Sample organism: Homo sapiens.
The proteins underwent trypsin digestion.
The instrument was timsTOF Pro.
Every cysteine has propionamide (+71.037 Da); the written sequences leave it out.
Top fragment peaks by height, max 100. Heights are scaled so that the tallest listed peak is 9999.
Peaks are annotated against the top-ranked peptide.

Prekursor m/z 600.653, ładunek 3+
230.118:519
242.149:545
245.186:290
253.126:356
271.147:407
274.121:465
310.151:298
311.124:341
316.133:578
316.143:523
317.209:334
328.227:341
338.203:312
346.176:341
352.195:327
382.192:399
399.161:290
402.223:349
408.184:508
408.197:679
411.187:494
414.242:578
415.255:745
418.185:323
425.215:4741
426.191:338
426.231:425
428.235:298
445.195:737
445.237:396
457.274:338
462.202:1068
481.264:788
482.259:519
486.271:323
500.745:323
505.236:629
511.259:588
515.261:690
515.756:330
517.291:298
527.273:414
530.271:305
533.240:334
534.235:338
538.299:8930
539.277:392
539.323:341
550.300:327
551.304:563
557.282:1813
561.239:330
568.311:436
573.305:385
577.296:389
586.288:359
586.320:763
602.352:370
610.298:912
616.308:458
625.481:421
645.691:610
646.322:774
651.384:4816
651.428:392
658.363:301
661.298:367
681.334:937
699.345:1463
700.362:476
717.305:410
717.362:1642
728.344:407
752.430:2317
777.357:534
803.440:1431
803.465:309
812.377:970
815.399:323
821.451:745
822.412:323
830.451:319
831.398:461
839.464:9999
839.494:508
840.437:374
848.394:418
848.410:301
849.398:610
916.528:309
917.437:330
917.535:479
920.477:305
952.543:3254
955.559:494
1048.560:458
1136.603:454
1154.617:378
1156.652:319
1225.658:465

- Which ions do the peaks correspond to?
  242.149 [GAI internal]; 274.121 [AAM internal]; 316.133 [b3-H2O]; 408.184 [y3-NH3]; 415.255 [LSTI internal]; 425.215 [y3]; 462.202 [b5]; 538.299 [y4]; 557.282 [b6-H2O]; 646.322 [b7]; 651.384 [y5]; 699.345 [b8-H2O]; 717.362 [b8]; 752.430 [y6]; 821.451 [y7-H2O]; 839.464 [y7]; 848.394 [b9]; 952.543 [y8]; 1136.603 [y10-H2O]; 1154.617 [y10]; 1225.658 [y11]

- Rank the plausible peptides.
  1) MTTGAIAAMLSTILYSR 0.99

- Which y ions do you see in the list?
  y3, y4, y5, y6, y7, y8, y10 and y11.